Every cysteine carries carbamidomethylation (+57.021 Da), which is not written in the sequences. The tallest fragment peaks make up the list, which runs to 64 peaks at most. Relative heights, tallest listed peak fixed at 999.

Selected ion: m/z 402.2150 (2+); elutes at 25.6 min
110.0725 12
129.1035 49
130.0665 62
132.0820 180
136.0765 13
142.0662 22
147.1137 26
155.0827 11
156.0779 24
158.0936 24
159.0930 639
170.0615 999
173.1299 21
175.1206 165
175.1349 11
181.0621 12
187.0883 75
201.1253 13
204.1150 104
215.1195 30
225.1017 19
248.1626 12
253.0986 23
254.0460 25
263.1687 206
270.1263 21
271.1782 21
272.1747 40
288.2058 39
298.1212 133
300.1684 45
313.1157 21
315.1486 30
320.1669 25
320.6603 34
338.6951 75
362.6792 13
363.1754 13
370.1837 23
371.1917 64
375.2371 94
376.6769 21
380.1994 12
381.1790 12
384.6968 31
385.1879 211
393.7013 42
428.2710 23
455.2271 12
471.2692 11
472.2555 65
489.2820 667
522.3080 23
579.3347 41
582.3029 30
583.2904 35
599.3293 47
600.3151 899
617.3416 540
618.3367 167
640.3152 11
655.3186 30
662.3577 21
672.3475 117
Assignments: 158.0936 is y1-NH3; 159.0930 is imm W; 173.1299 is internal-SI-CO; 175.1206 is y1; 201.1253 is internal-SI; 271.1782 is y2-NH3; 288.2058 is y2; 298.1212 is b2-NH3; 300.1684 is y5-H2O++; 315.1486 is b2; 375.2371 is y3; 393.7013 is precursor-NH3++; 471.2692 is y4-H2O; 472.2555 is y4-NH3; 489.2820 is y4; 599.3293 is y5-H2O; 600.3151 is y5-NH3; 617.3416 is y5
Top candidate: WQNSIR
Match probability: 98%
Alternatives: none close
Precursor error: +8.5 ppm
Bond coverage: 5 of 5
Neutral mass: 802.415 Da

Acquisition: Taxonomy: Homo sapiens. Spectra were acquired by HCD fragmentation.